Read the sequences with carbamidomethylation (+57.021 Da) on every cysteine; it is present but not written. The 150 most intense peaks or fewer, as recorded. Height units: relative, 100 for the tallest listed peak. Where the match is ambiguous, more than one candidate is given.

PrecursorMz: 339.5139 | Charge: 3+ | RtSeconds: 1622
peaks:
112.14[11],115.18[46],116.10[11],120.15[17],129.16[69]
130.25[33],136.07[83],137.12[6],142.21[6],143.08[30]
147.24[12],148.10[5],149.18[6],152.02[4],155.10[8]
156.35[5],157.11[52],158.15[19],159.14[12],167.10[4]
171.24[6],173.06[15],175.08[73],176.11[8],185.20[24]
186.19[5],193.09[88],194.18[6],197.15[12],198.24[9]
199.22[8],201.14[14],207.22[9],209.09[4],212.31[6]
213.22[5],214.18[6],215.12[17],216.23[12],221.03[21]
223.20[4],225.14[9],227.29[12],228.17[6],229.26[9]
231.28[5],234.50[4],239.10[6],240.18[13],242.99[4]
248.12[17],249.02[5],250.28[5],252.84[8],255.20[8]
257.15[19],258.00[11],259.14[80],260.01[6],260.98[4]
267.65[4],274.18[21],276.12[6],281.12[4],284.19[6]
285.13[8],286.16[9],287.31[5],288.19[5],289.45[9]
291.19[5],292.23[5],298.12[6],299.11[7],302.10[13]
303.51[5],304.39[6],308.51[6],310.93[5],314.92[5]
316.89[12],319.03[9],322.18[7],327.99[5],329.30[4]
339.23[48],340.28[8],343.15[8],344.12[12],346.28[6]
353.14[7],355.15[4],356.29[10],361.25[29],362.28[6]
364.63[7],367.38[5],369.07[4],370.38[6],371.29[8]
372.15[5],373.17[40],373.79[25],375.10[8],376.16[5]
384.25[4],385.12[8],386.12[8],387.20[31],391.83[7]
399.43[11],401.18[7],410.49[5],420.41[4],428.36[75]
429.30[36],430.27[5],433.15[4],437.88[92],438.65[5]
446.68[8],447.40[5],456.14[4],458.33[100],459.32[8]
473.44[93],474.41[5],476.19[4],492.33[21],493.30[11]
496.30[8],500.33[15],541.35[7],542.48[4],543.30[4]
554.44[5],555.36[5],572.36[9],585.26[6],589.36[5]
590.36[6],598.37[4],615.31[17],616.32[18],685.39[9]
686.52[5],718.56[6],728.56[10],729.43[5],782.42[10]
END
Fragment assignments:
y1 +R	175.08
y2 +W	361.25
y3 2+ +R	259.14
y4 2+ +D	316.89
y5 2+ +L	373.17
y6 2+ +E	437.88
y7 2+ +A	473.44
b2 +AA	143.08
b4 +EL	385.12
b4 2+	193.09
y1-H2O	157.11
a2	115.18
b5 or y3-NH3	500.33
y2 13C	362.28
Peptide: AAELDRWR (high, 99%)
PTMs: none
Elemental formula: C44H69N15O13
Error: -0.1 ppm
Explained intensity: 30%
Precursor neutral mass: 1015.520 Da

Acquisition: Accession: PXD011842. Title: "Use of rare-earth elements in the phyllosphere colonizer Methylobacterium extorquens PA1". Species of origin: Methylorubrum extorquens PA1. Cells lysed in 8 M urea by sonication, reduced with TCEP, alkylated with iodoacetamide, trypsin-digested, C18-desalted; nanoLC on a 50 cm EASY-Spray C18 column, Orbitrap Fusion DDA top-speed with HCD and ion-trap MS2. Experimental condition: strain: PA1; material: bacterial cells. The digesting enzyme was trypsin. Measured on Orbitrap Fusion (HCD). Fragments were measured at unit resolution, so match them within 0.5 m/z.